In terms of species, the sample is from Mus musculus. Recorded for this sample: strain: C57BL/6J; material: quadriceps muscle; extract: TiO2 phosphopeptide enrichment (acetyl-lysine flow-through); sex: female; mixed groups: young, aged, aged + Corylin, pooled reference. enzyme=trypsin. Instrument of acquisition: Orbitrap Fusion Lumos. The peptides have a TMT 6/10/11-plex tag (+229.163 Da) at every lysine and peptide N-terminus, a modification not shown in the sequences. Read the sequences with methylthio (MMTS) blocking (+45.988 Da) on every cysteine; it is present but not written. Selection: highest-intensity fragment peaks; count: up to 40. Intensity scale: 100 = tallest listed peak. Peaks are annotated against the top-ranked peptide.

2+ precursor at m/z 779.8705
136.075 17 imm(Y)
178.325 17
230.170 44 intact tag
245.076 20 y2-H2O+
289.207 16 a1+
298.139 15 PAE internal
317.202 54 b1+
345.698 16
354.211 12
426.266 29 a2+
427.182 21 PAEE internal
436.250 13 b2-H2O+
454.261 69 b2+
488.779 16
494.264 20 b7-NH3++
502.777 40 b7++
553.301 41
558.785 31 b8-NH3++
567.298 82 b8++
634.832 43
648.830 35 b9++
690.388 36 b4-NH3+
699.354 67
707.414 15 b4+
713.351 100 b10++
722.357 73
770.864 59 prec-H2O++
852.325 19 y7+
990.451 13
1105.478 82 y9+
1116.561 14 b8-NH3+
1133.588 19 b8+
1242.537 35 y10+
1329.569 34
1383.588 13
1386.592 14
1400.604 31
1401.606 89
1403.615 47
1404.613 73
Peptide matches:
* SHPRPAEEYED	0.99
Modified residues: only the fixed ones
Error: +0.1 ppm
Matched intensity: 60%
From protein: Titin (Ttn, A2ASS6)
Position in protein: 34081-34091
Taxon: Mus musculus
Termini: one end was not made by the enzyme